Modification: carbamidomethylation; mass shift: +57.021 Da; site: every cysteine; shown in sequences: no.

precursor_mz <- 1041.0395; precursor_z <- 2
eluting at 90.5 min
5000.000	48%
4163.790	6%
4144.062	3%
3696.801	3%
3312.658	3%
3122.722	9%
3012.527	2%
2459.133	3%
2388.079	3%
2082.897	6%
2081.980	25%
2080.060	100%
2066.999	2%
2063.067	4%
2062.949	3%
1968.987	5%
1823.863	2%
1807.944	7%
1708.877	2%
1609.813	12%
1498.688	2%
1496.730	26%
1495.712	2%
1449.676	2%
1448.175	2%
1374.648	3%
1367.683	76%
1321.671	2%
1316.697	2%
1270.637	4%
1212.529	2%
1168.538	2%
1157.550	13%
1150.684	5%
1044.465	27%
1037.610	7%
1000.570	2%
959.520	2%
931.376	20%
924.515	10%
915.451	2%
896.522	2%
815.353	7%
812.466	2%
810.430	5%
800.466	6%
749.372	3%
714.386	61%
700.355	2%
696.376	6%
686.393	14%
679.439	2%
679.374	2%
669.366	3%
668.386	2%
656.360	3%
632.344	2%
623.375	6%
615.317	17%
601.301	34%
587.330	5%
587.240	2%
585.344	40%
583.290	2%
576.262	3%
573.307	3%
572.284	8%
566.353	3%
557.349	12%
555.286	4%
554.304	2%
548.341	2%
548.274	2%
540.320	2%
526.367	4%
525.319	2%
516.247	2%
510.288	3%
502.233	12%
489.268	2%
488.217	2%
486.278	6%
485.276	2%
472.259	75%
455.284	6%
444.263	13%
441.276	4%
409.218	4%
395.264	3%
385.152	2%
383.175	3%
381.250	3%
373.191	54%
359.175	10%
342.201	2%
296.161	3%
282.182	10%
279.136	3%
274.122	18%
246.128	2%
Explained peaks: 409.218: y3 +YAR, 572.284: y4 +Y, 931.376: y7 +DED, 1044.465: y8 +I, 1157.550: y9 +L, 1270.637: y10 +L, 1367.683: y11 +P, 1496.730: y12 +E, 1609.813: y13 +I, 1708.877: y14 +V, 1807.944: y15 +V, 274.122: b2 +IC, 373.191: b3 +V, 472.259: b4 +V, 585.344: b5 +I, 714.386: b6 +E, 924.515: b8 +PL, 1037.610: b9 +L, 1150.684: b10 +I, 696.376: b6-H2O, 246.128: a2, 444.263: a4, 557.349: a5, 686.393: a6, 896.522: a8, 342.201: internal VIE, 359.175: internal CVV, 455.284: internal LLID
Match: ICVVIEPLLIDEDYYAR [0.99]
Modified residues: only the fixed ones
Formula: C95H149N21O29S
Monoisotopic mass: 2080.0551 Da
Explained intensity: 55%
Backbone bonds with an ion: 11 of 16
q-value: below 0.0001
Observed mass: 2080.064 Da
Residues the ladder does not order: I1-C2, D11-D13, Y15-R17

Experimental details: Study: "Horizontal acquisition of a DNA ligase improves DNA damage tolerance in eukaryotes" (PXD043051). The specimen is from Adineta vaga. Experimental condition: material: whole animal soluble protein extract. Peptides were produced with trypsin as the protease. Spectrometer: timsTOF Pro.